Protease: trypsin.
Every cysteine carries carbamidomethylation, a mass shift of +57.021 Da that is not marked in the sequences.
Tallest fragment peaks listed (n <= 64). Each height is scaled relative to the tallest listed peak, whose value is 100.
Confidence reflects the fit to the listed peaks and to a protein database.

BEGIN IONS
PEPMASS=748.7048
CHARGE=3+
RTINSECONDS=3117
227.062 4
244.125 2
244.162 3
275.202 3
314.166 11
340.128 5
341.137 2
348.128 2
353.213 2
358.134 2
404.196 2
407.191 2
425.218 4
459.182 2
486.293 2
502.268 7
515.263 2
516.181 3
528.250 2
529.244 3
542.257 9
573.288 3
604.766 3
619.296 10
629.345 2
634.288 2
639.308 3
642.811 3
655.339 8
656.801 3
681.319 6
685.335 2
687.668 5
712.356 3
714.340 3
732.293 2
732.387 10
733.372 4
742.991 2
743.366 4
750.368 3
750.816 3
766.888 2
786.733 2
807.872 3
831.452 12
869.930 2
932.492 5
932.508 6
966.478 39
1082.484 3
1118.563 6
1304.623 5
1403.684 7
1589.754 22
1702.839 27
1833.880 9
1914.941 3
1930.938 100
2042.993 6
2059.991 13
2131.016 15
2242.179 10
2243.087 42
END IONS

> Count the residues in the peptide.
Its length is 21 residues.

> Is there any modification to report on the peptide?
No, nothing to report.

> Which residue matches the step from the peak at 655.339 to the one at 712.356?
Peak-to-peak difference 57.017; matches glycine (G), residue mass 57.021.

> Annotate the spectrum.
- y2, 275.202
- y5, 619.296
- y6, 732.387
- y7, 831.452
- y8, 932.508
- y9^2+, 502.268
- y10, 1118.563
- y12, 1304.623
- y13, 1403.684
- y14^2+, 766.888
- y15, 1589.754
- y16, 1702.839
- y17, 1833.880
- y18, 1930.938
- y19, 2059.991
- y20, 2131.016
- b3, 314.166
- b5, 542.257
- b6, 655.339
- b7, 712.356
- y4-H2O^2+, 244.125
- y19-NH3, 2042.993

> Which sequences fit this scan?
IAEPMLGEVGEDATVINDDKK
Confidence: high
Also possible: none